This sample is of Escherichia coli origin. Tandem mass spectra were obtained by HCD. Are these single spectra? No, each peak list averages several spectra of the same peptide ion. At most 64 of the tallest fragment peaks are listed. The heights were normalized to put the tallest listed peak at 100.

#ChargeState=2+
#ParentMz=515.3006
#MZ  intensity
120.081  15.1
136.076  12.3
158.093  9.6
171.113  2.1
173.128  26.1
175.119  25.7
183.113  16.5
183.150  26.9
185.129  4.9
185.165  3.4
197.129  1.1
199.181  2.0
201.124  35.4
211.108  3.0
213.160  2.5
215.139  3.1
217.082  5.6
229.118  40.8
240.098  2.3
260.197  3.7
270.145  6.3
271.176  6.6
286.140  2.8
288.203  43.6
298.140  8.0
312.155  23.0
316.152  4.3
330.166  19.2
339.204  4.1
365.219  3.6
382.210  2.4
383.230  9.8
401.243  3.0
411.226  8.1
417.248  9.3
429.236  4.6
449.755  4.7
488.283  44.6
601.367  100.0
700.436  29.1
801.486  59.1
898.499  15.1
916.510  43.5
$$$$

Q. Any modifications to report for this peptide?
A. Nope.

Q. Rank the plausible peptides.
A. IDTVLAELR
Certainty: 0.99
Next best: none in contention

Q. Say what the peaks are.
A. {"y1-NH3": 158.093, "y1": 175.119, "int. LA": 185.129, "int. VL-CO": 185.165, "a2": 201.124, "b2-H2O": 211.108, "int. VL": 213.160, "int. DT": 217.082, "b2": 229.118, "y2-NH3": 271.176, "y2": 288.203, "int. DTV-H2O": 298.140, "b3-H2O": 312.155, "int. DTV": 316.152, "b3": 330.166, "y7^2+": 401.243, "b4-H2O": 411.226, "y3": 417.248, "b4": 429.236, "y8-H2O^2+": 449.755, "y4": 488.283, "y5": 601.367, "y6": 700.436, "y7": 801.486, "y8-H2O": 898.499, "y8": 916.510}

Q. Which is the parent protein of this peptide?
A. Large ribosomal subunit protein bL28 (rpmB, P0A7M2), residues 64 to 72.

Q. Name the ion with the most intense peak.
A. For m/z 601.367, the assignment is y5: the last 5 residues (LAELR), charge 1+.

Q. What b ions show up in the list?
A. b2, b3 and b4.

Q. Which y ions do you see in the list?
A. y1, y2, y3, y4, y5, y6, y7 and y8.